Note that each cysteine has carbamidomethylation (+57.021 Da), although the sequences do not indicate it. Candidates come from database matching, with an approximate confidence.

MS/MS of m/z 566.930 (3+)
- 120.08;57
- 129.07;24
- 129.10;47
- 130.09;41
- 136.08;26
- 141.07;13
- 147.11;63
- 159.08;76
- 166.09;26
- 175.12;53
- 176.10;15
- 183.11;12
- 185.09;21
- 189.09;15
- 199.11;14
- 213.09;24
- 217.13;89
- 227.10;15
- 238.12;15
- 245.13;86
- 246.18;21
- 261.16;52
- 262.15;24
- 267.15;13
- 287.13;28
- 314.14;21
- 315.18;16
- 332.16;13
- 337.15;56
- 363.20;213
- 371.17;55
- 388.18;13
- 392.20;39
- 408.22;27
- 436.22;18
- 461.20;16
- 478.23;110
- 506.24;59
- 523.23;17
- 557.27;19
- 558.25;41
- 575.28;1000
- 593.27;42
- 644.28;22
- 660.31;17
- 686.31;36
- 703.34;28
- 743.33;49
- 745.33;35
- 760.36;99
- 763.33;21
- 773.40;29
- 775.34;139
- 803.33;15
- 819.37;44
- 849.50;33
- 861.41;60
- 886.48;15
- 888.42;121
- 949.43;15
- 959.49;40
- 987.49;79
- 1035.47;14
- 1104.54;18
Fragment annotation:
m/z 175.12: y1
m/z 262.15: y2
m/z 363.20: y3
m/z 478.23: y4
m/z 575.28: y5
m/z 703.34: y6
m/z 760.36: y7
m/z 861.41: y8
m/z 1035.47: y10
m/z 159.08: b2
m/z 245.13: y2-NH3
m/z 461.20: y4-NH3
m/z 557.27: y5-H2O
m/z 558.25: y5-NH3
m/z 686.31: y6-NH3
m/z 743.33: y7-NH3
m/z 141.07: b2-H2O
m/z 238.12: b3-H2O
m/z 185.09: int SP
m/z 189.09: int ST
m/z 213.09: int PD
m/z 287.13: int TGQ
m/z 332.16: int SPF
m/z 392.20: int PFF
m/z 506.24: int PFFN
m/z 593.27: int PFFNS
Best match: ASPFFNSSTGQPDTSR
ID confidence: firm
Modifications: none
Cleavages seen: 10 of 15
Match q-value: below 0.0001
Order taken from the database: A1-S2, P3-N6

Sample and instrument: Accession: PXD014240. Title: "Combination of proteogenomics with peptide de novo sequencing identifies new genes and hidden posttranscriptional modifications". The sample analysed here came from Sordaria macrospora. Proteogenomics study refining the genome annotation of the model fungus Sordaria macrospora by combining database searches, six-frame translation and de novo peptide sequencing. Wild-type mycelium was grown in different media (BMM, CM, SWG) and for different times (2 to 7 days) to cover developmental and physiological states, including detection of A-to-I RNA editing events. The sample: strain: R19027 (wild type); genotype: wild type; genome: PRJNA391581; material: mycelium; time: 7 days; medium: BMM liquid medium; method: trypsin digestion, pH 8. Digestion: trypsin.